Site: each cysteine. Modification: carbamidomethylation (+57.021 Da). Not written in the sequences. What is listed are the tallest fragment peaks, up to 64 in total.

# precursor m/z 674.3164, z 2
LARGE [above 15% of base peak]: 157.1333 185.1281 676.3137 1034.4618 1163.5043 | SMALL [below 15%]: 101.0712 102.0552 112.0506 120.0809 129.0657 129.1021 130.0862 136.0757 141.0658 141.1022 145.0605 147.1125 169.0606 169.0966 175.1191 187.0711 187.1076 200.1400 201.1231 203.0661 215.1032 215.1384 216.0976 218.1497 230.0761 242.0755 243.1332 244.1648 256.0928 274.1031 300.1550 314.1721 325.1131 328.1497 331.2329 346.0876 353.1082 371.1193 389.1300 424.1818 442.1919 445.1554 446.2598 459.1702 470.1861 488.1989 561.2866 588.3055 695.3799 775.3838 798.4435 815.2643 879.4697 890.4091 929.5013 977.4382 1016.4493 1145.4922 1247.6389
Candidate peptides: {"ALEGSDVDDDLAK": "almost certain"}
PTMs: none | Error: -1.4 ppm | Share of listed intensity explained: 82% | Cleavages seen: 11 of 12 | Protein match: Membrane-associated 30 kDa chloroplastic (D9Q98_001461, A0A9D4U1Y9) | Species: Chlorella vulgaris | Neutral mass: 1346.618 Da | Order taken from the database: A1-L2
Peak annotations: 157.1333 a2, 185.1281 b2, 1034.4618 y10, 676.3137 y6, 1163.5043 y11, 561.2866 y5, 775.3838 y7, 890.4091 y8, 147.1125 y1, 218.1497 y2, 129.1021 y1-H2O, 102.0552 imm(E), 977.4382 y9, 1145.4922 y11-H2O, 331.2329 y3, 446.2598 y4, 215.1384 internal LE-CO, 243.1332 internal LE, 346.0876 internal DDD, 130.0862 y1-NH3, 169.0606 internal EG-H2O, 187.0711 internal EG, 256.0928 internal EGS-H2O, 459.1702 internal DDDL, 314.1721 b3, 187.1076 internal DV-CO, 201.1231 y2-NH3, 203.0661 internal SD, 300.1550 internal LEG, 389.1300 internal EGSD, 215.1032 internal DV, 445.1554 internal DVDD, 274.1031 internal EGS, 1016.4493 y10-H2O, 145.0605 internal GS, 200.1400 y2-H2O

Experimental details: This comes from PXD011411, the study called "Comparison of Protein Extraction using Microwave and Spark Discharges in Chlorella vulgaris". The sample was obtained from Chlorella vulgaris. The sample: material: whole cells; treatment: spark discharge; extract: pellet; time: directly processed. Enzyme used for proteolysis: trypsin. Precursors were fragmented using HCD; instrument: Q Exactive.